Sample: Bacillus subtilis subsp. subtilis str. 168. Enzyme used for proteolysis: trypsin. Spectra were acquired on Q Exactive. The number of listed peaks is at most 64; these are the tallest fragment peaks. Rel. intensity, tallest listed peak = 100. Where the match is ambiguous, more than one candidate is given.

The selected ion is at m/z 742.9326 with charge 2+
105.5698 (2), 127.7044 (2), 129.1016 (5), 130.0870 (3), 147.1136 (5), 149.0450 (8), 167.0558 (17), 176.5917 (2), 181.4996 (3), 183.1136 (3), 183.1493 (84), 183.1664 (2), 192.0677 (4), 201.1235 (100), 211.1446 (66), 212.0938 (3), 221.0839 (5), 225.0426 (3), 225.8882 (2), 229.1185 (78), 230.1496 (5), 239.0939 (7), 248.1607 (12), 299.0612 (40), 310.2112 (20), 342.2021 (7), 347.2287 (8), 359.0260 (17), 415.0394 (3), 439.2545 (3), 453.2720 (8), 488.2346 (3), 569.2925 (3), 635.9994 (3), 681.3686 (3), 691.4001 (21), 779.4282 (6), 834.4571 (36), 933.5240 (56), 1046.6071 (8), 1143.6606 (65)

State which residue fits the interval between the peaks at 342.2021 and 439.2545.
Gap of 97.0524 observed, consistent with residue mass 97.0528 for proline (P).

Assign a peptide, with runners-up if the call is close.
DILPIVE[Methyl]GSTVVTK - 0.90

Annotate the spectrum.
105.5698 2 n/a
127.7044 2 n/a
129.1016 5 y(1)-H2O
130.0870 3 y(1)-NH3
147.1136 5 y(1)
149.0450 8 n/a
167.0558 17 n/a
176.5917 2 n/a
181.4996 3 n/a
183.1136 3 n/a
183.1493 84 internal LP-CO
183.1664 2 n/a
192.0677 4 n/a
201.1235 100 a(2)
211.1446 66 internal LP
212.0938 3 n/a
221.0839 5 n/a
225.0426 3 n/a
225.8882 2 n/a
229.1185 78 b(2)
230.1496 5 y(2)-H2O
239.0939 7 n/a
248.1607 12 y(2)
299.0612 40 n/a
310.2112 20 internal PIV
342.2021 7 b(3)
347.2287 8 y(3)
359.0260 17 n/a
415.0394 3 n/a
439.2545 3 b(4)
453.2720 8 internal PIVE[Methyl]
488.2346 3 n/a
569.2925 3 n/a
635.9994 3 n/a
681.3686 3 n/a
691.4001 21 y(7)
779.4282 6 n/a
834.4571 36 y(8)
933.5240 56 y(9)
1046.6071 8 y(10)
1143.6606 65 y(11)

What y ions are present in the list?
y1, y2, y3, y7, y8, y9, y10 and y11.

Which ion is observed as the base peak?
What appears at m/z 201.1235 is a(2), namely the first 2 residues (DI), charge 1+, minus CO.